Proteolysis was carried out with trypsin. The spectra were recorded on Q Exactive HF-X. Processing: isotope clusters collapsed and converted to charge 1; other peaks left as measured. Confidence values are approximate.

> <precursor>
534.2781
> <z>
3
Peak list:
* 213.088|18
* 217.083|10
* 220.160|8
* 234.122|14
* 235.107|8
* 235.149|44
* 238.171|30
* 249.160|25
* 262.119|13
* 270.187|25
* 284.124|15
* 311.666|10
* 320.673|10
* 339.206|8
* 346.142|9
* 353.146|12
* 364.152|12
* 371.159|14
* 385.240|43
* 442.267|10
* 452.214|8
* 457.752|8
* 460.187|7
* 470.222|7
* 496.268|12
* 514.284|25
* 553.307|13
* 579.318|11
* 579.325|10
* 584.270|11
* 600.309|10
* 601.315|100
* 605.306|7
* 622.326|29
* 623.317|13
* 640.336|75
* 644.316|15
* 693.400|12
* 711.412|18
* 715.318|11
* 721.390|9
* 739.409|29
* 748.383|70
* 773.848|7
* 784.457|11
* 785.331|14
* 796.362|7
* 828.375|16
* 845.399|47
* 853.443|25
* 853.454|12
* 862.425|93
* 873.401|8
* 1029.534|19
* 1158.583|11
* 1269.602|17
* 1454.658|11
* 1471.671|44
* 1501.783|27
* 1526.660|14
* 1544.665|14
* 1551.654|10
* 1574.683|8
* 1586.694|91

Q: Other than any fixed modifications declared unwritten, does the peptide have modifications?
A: Yes. To be listed: a SILAC label on K1 and a SILAC label on K14.

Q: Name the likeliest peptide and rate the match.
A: K[Label:2H(4)]HPDASVNFSEFSK[Label:2H(4)] (confidence 99%)

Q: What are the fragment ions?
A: 238.17 -> y2 +SK[Label:2H(4)]; 385.24 -> y3 +F; 514.28 -> y4 +E; 601.32 -> y5 +S; 748.38 -> y6 +F; 862.43 -> y7 +N; 270.19 -> b2 +K[Label:2H(4)]H; 553.31 -> b5 +PDA; 640.34 -> b6 +S; 320.67 -> b6^2; 739.41 -> b7 +V; 853.44 -> b8 +N; 220.16 -> y2-H2O; 496.27 -> y4-H2O; 845.40 -> y7-NH3; 622.33 -> b6-H2O; 623.32 -> b6-NH3; 311.67 -> b6-H2O^2; 721.39 -> b7-H2O; 711.41 -> a7; 213.09 -> internal-PD; 217.08 -> internal-SE; 234.12 -> internal-NF-CO; 235.11 -> internal-FS; 262.12 -> internal-NF; 284.12 -> internal-PDA; 346.14 -> internal-FSE-H2O; 364.15 -> internal-FSE; 371.16 -> internal-PDAS; 470.22 -> internal-PDASV; 584.27 -> internal-PDASVN

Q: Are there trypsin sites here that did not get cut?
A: None.

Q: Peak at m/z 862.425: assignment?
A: What appears at m/z 862.425 is y7, namely the last 7 residues (NFSEFSK), charge 1+.